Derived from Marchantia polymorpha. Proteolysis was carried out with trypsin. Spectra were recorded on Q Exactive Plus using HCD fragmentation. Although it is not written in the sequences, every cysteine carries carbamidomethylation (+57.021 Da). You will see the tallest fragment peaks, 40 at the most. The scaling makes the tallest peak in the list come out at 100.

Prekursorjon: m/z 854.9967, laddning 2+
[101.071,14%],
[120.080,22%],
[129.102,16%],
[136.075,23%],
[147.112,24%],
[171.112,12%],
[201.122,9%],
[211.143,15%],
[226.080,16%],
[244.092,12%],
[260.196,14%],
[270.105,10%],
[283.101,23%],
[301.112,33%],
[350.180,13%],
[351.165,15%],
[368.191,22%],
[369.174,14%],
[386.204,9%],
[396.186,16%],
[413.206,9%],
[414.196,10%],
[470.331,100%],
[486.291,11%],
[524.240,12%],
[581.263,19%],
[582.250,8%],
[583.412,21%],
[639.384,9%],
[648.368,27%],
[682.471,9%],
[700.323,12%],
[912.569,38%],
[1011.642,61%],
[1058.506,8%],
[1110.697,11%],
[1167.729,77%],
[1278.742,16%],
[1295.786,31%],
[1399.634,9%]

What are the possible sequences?
ENGLQGVVTEVLPILK
Match confidence: 99%

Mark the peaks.
101.071 imm(Q), 129.102 y1-H2O, 147.112 y1, 171.112 internal GL, 201.122 internal VT, 211.143 internal LP, 226.080 b2-H2O, 244.092 b2, 260.196 y2, 283.101 b3-H2O, 301.112 b3, 386.204 a4, 396.186 b4-H2O, 414.196 b4, 470.331 y4, 524.240 b5-H2O, 581.263 b6-H2O, 582.250 b6-NH3, 583.412 y5, 639.384 y12-H2O²⁺, 912.569 y8, 1011.642 y9, 1110.697 y10, 1167.729 y11, 1295.786 y12

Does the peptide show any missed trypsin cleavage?
No, none.

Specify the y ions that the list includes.
y1, y2, y4, y5, y8, y9, y10, y11 and y12.